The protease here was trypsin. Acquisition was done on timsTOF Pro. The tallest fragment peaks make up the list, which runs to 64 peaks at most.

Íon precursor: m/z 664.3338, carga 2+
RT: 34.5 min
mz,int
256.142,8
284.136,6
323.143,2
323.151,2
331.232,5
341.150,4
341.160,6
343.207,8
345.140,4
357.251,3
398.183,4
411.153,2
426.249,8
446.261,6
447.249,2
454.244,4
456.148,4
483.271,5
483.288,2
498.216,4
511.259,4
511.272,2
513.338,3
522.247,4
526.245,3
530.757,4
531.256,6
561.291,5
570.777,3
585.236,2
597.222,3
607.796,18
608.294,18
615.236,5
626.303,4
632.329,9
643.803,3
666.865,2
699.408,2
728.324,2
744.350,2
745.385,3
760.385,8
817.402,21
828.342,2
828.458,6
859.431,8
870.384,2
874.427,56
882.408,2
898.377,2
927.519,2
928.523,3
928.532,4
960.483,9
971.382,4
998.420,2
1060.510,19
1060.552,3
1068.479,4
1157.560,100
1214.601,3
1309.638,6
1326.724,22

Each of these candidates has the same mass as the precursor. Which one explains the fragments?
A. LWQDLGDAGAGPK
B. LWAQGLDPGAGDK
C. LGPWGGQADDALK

Option C.

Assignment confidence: near certain, 99%
Interpreted peaks:
331.232  y3
341.160  int(GPW)
398.183  int(GPWG)
426.249  a4
446.261  y4
454.244  b4
483.271  a5
511.272  b5
522.247  y10-NH3²⁺
526.245  int(PWGGQ)
530.757  y10²⁺
561.291  y5
570.777  y11-NH3²⁺
607.796  y12²⁺
608.294  y12²⁺+i
632.329  y6
760.385  y7
817.402  y8
874.427  y9
882.408  b9
1060.510  y10
1068.479  b11
1157.560  y11
1214.601  y12